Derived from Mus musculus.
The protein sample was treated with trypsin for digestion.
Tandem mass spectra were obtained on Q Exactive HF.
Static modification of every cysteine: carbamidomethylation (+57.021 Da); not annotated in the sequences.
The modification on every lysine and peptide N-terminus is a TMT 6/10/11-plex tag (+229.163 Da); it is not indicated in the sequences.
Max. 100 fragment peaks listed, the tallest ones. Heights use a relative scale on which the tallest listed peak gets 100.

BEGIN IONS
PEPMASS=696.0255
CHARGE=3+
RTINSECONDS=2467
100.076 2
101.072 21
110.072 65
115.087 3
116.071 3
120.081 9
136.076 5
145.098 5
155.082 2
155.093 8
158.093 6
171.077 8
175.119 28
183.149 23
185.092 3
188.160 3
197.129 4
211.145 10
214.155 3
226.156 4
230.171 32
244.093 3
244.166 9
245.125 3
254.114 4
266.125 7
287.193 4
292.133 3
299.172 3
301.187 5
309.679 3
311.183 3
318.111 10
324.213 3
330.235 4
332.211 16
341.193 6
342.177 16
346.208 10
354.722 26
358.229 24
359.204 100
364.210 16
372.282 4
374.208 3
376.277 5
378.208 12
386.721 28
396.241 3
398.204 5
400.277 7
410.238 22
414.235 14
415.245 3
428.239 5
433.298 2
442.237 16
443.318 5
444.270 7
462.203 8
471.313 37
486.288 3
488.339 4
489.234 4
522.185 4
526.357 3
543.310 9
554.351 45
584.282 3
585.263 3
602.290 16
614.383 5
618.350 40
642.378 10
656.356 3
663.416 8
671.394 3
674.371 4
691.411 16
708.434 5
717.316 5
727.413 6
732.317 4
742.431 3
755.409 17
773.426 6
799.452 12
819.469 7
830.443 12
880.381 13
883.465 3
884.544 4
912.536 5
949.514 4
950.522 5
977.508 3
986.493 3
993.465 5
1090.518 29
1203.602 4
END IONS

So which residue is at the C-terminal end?
R, arginine.

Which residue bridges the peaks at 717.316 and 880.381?
Subtraction gives 163.065, which matches the residue mass of tyrosine (Y) (163.063).

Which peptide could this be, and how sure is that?
QLM[+15.9949]HQLPIYDQDPSR
Posterior probability: 0.99
Next best: none

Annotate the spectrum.
175.119 = y1 +R | 359.204 = y3 +PS | 602.290 = y5 +QD | 717.316 = y6 +D | 880.381 = y7 +Y | 993.465 = y8 +I | 1090.518 = y9 +P | 1203.602 = y10 +L | 358.229 = b1 +Q | 471.313 = b2 +L | 618.350 = b3 +M[+15.9949] | 755.409 = b4 +H | 378.208 = b4++ | 883.465 = b5 +Q | 442.237 = b5++ | 158.093 = y1-NH3 | 245.125 = y2-NH3 | 341.193 = y3-H2O | 342.177 = y3-NH3 | 584.282 = y5-H2O | 585.263 = y5-NH3 | 554.351 = b3-CH4SO | 691.411 = b4-CH4SO | 819.469 = b5-CH4SO | 330.235 = a1 | 443.318 = a2 | 727.413 = a4 | 183.149 = internal LP-CO | 185.092 = internal PS | 211.145 = internal LP | 244.093 = internal DQ | 266.125 = internal HQ | 374.208 = internal PIY | 489.234 = internal PIYD | 522.185 = internal YDQD | 732.317 = internal PIYDQD | 101.072 = imm(Q) | 110.072 = imm(H) | 136.076 = imm(Y) | 230.171 = whole tag

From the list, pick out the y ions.
y1, y3, y5, y6, y7, y8, y9 and y10.